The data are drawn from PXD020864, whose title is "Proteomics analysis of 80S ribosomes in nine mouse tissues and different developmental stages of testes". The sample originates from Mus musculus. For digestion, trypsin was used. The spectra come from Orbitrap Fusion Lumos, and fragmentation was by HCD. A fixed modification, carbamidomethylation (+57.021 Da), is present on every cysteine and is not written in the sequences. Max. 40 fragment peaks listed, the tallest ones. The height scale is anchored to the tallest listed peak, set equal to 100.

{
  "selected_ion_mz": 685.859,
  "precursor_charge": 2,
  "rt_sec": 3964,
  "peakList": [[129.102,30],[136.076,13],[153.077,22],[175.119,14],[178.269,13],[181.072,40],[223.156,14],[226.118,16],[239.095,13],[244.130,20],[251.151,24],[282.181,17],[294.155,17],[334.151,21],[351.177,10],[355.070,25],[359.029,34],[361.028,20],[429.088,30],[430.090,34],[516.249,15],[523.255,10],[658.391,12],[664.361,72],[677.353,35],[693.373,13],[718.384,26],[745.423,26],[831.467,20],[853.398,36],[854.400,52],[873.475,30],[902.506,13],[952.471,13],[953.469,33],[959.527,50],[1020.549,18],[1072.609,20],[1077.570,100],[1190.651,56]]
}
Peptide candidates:
1. (+43.01)-HLGFQSAVEALR - probable
Modifications: carbamylation on the N-terminus
Monoisotopic mass: 1369.7102 Da
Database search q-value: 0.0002
Taxon: Mus musculus
Stretches of unproven order: A7-L11
Ions assigned:
153.077  a1
175.119  y1
181.072  b1
294.155  b2
351.177  b3
658.391  y6
677.353  prec-NH3 2+
745.423  y7
873.475  y8
1020.549  y9
1077.570  y10
1190.651  y11